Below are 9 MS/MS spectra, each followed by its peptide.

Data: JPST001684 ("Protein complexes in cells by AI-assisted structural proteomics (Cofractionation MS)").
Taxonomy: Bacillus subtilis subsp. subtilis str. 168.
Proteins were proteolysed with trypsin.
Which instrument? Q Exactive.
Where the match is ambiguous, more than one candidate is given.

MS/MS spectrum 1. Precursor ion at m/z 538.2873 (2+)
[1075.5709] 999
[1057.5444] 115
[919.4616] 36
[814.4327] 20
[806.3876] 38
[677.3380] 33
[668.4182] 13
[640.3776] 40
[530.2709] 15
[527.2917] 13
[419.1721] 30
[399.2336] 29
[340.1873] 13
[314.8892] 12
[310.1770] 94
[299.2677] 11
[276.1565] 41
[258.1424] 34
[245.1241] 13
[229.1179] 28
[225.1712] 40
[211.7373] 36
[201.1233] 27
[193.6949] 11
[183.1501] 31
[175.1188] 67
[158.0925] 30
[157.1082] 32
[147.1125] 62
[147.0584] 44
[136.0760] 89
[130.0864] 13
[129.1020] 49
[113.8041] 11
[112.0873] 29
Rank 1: RIEQIC[+71.0371]SR
Posterior probability: 90%
Organism: Bacillus subtilis
Assignments:
175.1188 → y1
677.3380 → y5
806.3876 → y6
919.4616 → y7
399.2336 → b3
527.2917 → b4
640.3776 → b5
814.4327 → b6
157.1082 → y1-H2O
158.0925 → y1-NH3
245.1241 → y2-NH3
419.1721 → y3-NH3
1075.5709 → parent
112.0873 → immonium R-NH3

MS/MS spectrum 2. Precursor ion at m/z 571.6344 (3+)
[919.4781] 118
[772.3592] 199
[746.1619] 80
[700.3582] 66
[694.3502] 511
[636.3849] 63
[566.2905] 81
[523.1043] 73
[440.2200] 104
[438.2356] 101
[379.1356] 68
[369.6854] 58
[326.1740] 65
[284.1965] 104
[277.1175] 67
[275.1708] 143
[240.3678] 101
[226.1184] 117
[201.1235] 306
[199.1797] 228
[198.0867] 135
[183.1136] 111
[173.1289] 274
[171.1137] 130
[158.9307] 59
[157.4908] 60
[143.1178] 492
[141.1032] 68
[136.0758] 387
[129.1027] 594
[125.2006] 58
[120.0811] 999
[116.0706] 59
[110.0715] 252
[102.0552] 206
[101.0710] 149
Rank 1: ISLSSVFEGVGAYQAGK
Posterior probability: 90%
Elemental formula: C77H121N19O25
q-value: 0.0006
Organism: Bacillus subtilis
Assignments:
275.1708 → y3
566.2905 → y5
694.3502 → y7
201.1235 → b2
129.1027 → y1-H2O
183.1136 → b2-H2O
173.1289 → a2
277.1175 → FE internal
101.0710 → immonium Q
102.0552 → immonium E
120.0811 → immonium F
136.0758 → immonium Y

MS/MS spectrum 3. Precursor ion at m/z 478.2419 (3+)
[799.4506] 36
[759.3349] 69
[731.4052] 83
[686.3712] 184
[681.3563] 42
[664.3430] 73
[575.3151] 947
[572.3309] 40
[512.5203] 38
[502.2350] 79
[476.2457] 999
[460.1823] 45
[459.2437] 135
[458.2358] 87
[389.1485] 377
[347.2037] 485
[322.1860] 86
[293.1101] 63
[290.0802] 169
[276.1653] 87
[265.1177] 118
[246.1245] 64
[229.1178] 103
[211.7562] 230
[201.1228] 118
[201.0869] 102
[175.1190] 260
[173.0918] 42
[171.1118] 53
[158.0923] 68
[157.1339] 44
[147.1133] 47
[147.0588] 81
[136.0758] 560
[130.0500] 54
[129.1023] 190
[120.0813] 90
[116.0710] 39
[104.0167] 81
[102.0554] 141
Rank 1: C[+71.0371]DVIAEGVVEATR
Posterior probability: 90%
Organism: Bacillus subtilis
Assignments:
175.1190 → y1
276.1653 → y2
347.2037 → y3
476.2457 → y4
575.3151 → y5
731.4052 → y7
290.0802 → b2
389.1485 → b3
502.2350 → b4
759.3349 → b7
158.0923 → y1-NH3
458.2358 → y4-H2O
147.0588 → a1
173.0918 → AT internal
201.0869 → AE internal
201.1228 → VE-CO internal
229.1178 → VE internal
102.0554 → immonium E

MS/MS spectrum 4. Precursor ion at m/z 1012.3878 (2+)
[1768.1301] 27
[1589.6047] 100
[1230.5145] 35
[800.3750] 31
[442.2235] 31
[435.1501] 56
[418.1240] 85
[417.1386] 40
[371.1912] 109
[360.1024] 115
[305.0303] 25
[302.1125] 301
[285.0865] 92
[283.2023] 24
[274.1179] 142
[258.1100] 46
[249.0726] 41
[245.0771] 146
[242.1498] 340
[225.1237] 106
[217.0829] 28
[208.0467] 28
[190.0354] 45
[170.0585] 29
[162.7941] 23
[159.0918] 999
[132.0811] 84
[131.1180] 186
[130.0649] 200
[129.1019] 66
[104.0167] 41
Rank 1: IQEAKDDWDEDEDWDD
Posterior probability: 90%
Elemental formula: C85H114N20O38
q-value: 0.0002
Organism: Bacillus subtilis
Assignments:
249.0726 → y2
435.1501 → y3
242.1498 → b2
371.1912 → b3
442.2235 → b4
800.3750 → b7
1230.5145 → b10
1589.6047 → b13
417.1386 → y3-H2O
225.1237 → b2-NH3
217.0829 → DE-CO internal
245.0771 → DE internal
274.1179 → DW-CO internal
302.1125 → DW internal
360.1024 → DED internal
159.0918 → immonium W

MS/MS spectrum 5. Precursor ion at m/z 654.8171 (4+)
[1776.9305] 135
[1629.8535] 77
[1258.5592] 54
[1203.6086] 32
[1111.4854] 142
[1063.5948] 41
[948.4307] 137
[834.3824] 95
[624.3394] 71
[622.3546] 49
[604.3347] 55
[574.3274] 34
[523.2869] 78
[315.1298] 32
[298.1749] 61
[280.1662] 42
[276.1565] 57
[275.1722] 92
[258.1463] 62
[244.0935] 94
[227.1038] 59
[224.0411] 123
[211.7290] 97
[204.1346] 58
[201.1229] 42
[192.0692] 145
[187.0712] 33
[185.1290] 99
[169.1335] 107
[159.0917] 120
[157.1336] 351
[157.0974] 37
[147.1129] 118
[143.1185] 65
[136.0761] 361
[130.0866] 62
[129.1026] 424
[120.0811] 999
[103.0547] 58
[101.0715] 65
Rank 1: GVPVTVGSVFTADQFYNDDSQIEK
Posterior probability: 90%
Elemental formula: C116H174N28O41
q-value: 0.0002
Organism: Bacillus subtilis
Assignments:
147.1129 → y1
276.1565 → y2
604.3347 → y5
834.3824 → y7
948.4307 → y8
1111.4854 → y9
1258.5592 → y10
157.0974 → b2
130.0866 → y1-NH3
258.1463 → y2-H2O
129.1026 → a2
187.0712 → AD internal
201.1229 → VT internal
244.0935 → DQ internal
280.1662 → PVT-H2O internal
298.1749 → PVT internal
315.1298 → ADQ internal
101.0715 → immonium Q
120.0811 → immonium F
136.0761 → immonium Y

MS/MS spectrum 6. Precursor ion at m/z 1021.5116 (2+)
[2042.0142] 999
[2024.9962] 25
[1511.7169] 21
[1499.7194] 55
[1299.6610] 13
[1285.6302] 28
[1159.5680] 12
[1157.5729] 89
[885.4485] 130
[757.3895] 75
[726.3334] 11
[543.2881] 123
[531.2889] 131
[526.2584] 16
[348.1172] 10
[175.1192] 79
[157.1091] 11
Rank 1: RTIGDVDIATDAAPDQVER
Posterior probability: 90%
Elemental formula: C84H140N26O33
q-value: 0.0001
Organism: Bacillus subtilis
Assignments:
175.1192 → y1
531.2889 → y4
885.4485 → y8
1285.6302 → y12
1499.7194 → y14
543.2881 → b5
757.3895 → b7
1157.5729 → b11
1299.6610 → b13
1511.7169 → b15
157.1091 → y1-H2O
726.3334 → y6-NH3
526.2584 → b5-NH3
2042.0142 → parent

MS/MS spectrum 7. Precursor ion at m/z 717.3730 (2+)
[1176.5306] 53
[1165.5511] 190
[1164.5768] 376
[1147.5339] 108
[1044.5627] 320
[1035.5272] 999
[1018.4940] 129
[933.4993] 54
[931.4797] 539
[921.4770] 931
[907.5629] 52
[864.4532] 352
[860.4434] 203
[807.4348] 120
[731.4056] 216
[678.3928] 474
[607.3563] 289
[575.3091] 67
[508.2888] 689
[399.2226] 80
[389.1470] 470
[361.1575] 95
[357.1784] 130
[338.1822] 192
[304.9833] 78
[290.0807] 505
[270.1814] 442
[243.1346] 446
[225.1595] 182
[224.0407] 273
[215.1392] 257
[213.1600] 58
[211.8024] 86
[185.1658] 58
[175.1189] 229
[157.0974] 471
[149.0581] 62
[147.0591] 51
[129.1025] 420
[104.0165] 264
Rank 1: GVLENGGEAVGLYR
Posterior probability: 99%
Elemental formula: C62H100N18O21
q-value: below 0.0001
Organism: Bacillus subtilis
Assignments:
175.1189 → y1
338.1822 → y2
508.2888 → y4
607.3563 → y5
678.3928 → y6
807.4348 → y7
864.4532 → y8
921.4770 → y9
1035.5272 → y10
157.0974 → b2
270.1814 → b3
399.2226 → b4
1018.4940 → y10-NH3
1147.5339 → y11-NH3
129.1025 → a2
185.1658 → VL-CO internal
213.1600 → VL internal
215.1392 → LE-CO internal
243.1346 → LE internal
357.1784 → LEN internal

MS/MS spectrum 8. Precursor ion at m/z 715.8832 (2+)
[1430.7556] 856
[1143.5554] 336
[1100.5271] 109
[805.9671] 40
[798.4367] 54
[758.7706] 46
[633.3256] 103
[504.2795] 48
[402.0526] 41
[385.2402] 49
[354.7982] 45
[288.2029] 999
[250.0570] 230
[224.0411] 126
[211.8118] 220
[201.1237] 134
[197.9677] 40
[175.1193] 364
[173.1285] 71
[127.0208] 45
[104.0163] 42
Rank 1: ISLGGVRDESEIR
Posterior probability: 90%
Elemental formula: C59H103N19O22
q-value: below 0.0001
Organism: Bacillus subtilis
Assignments:
175.1193 → y1
288.2029 → y2
504.2795 → y4
633.3256 → y5
201.1237 → b2
798.4367 → b8
1143.5554 → b11
1100.5271 → y10-NH3
173.1285 → a2
1430.7556 → parent

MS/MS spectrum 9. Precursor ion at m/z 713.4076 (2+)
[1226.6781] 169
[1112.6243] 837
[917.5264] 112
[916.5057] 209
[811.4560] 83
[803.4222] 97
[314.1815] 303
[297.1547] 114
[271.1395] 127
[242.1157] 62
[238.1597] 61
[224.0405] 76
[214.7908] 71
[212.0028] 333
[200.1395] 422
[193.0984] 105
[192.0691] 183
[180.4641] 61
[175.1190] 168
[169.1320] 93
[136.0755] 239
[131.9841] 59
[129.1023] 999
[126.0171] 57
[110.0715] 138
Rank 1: AKNPVIDTLELGR
Posterior probability: 90%
Elemental formula: C62H108N18O20
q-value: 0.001
Organism: Bacillus subtilis
Assignments:
175.1190 → y1
803.4222 → y7
916.5057 → y8
1112.6243 → y10
1226.6781 → y11
200.1395 → b2
314.1815 → b3
297.1547 → b3-NH3